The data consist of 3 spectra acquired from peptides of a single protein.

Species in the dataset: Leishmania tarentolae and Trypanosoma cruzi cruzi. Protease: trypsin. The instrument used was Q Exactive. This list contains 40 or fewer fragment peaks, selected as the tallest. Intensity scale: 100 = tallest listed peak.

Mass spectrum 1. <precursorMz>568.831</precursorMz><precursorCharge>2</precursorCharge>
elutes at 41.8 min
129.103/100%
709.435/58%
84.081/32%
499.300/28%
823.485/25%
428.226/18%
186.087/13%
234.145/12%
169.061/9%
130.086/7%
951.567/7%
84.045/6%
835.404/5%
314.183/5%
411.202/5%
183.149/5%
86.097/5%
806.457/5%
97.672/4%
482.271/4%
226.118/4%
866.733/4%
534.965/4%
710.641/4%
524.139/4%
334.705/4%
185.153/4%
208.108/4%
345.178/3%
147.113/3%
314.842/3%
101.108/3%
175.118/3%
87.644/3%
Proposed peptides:
1) GQKNPIPINR (prob. 99%)
Marked peaks: {"84.05": "immonium Q-17", "84.08": "immonium K-17", "86.10": "immonium L/I", "101.11": "immonium K", "169.06": "b2-17", "175.12": "y1", "186.09": "b2", "314.18": "b3", "411.20": "b4-17", "428.23": "b4", "482.27": "y4-17", "499.30": "y4", "709.44": "y6", "806.46": "y7-17", "823.49": "y7", "951.57": "y8"}

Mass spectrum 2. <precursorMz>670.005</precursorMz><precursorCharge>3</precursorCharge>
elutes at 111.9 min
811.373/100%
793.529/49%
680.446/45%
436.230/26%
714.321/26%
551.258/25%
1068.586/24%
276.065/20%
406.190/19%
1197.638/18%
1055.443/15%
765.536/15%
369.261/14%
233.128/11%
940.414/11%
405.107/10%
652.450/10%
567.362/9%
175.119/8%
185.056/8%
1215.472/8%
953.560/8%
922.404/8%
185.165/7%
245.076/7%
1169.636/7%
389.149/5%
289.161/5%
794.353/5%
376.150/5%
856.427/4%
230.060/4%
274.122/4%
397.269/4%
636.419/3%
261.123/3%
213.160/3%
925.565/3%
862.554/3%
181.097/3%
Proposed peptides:
1) LVRPTLLC[+57.0215]DEPYDFNR (prob. 99%)
Marked peaks: {"175.12": "y1", "185.17": "a2", "213.16": "b2", "233.13": "PY-28 internal", "245.08": "DE internal", "261.12": "PY internal", "274.12": "LC[+57.0215] internal", "276.07": "C[+57.0215]D internal", "289.16": "y2", "369.26": "b3", "376.15": "PYD internal", "389.15": "LC[+57.0215]D internal", "397.27": "b7(2+)", "405.11": "C[+57.0215]DE internal", "406.19": "y6(2+)", "436.23": "y3", "551.26": "y4", "567.36": "b5", "652.45": "a6", "680.45": "b6", "714.32": "y5", "765.54": "a7", "793.53": "b7", "794.35": "y6-17", "811.37": "y6", "922.40": "y7-18", "925.57": "a8", "940.41": "y7", "953.56": "b8", "1055.44": "y8", "1068.59": "b9", "1169.64": "a10", "1197.64": "b10", "1215.47": "y9"}

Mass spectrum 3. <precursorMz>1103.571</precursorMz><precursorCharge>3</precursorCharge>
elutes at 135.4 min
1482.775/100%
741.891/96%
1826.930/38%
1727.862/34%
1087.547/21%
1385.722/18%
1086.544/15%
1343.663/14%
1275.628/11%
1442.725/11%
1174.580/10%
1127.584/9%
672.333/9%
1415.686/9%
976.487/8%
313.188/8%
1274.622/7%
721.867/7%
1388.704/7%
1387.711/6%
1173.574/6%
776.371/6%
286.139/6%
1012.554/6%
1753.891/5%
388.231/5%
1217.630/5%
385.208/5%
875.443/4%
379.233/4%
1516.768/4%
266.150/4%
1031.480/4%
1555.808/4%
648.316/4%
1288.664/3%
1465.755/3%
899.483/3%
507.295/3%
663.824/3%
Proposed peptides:
1) AQLPERGFLDSEVLGDVPPALQTVQMEAAAR (prob. 99%)
Marked peaks: {"266.15": "PPA internal", "286.14": "LGD internal", "313.19": "b3", "379.23": "PPAL internal", "385.21": "VLGD internal", "388.23": "y4", "507.30": "PPALQ internal", "648.32": "y6", "663.82": "b12-17(2+)", "672.33": "b12(2+)", "721.87": "b13(2+)", "741.89": "y14(2+)", "776.37": "y7", "875.44": "y8", "976.49": "y9", "1012.55": "b9", "1086.54": "y10-18", "1127.58": "b10", "1217.63": "y11", "1288.66": "y12", "1343.66": "b12", "1385.72": "y13", "1387.71": "b26-18(2+)", "1442.73": "b13", "1465.76": "y14-17", "1482.78": "y14", "1555.81": "b14", "1727.86": "b16", "1753.89": "y17", "1826.93": "b17"}

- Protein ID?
  Large ribosomal subunit protein uL4m (LtaPh_1112600, A0A640KBE3, Leishmania tarentolae).

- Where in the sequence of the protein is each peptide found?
  LVRPTLLCDEPYDFNR (300-315), GQKNPIPINR (327-336), AQLPERGFLDSEVLGDVPPALQTVQMEAAAR (376-406).

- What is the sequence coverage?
  57 of the 458 residues, or 12%.